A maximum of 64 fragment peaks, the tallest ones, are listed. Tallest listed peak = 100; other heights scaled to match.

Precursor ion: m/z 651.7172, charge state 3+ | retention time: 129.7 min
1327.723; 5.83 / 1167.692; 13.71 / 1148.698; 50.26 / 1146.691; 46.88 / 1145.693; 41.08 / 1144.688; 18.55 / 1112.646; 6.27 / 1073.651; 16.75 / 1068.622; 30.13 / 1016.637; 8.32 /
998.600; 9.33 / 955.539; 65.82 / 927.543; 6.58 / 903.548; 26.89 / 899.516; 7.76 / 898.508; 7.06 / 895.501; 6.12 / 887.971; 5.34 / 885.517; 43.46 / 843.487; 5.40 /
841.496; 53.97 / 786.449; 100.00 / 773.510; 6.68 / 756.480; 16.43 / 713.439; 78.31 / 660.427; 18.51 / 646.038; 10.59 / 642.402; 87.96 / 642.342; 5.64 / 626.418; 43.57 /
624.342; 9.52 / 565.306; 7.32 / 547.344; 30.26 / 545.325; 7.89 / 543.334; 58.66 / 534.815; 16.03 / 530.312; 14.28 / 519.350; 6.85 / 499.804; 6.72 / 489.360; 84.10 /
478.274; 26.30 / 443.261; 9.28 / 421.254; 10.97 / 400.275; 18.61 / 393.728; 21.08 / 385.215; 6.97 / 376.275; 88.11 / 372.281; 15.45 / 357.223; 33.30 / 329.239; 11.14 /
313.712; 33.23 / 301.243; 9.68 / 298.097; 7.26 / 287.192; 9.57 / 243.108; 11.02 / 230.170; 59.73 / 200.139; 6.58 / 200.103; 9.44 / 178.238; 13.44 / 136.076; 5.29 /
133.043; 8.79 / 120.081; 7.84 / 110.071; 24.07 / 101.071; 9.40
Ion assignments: 786.449 is y4 | 376.275 is y1 | 642.402 is b4 | 489.360 is y2 | 713.439 is b5 | 955.539 is b7 | 230.170 is tag ion | 543.334 is b3 | 841.496 is b6 | 626.418 is y3 | 885.517 is y5 | 313.712 is y3(2+) | 1068.622 is b8 | 110.071 is imm H | 393.728 is y4(2+) | 1167.692 is b9 | 329.239 is b1 | 243.108 is int(QN) | 646.038 is precursor-17(3+) | 301.243 is a1 | 200.103 is int(AQ) | 101.071 is imm Q | 998.600 is y6 | 443.261 is y5(2+) | 133.043 is imm C(cam) | 298.097 is int(C[Carbamidomethyl]H) | 385.215 is y4-17(2+) | 499.804 is y6(2+) | 927.543 is a7 | 1112.646 is y7 | 1327.723 is b10
First choice: [TMT6plex]-VVDVAQNLVC[Carbamidomethyl]HLK[TMT6plex] 99%
Chemical formula: C81[13C]8H151N21[15N]2O23S
Monoisotopic mass: 1952.1283 Da
Error: +0.8 ppm
Bonds covered: 11 of 12
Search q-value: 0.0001
From protein: Interferon-induced GTP-binding protein Mx1 (MX1, A0ABI7XYM1)
Precursor neutral mass: 1952.130 Da

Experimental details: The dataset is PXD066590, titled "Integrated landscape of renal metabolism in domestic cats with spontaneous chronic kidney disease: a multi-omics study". Species of origin: Felis catus. The sample: material: kidney medulla. Digestion: trypsin. Which instrument? Orbitrap Fusion Lumos.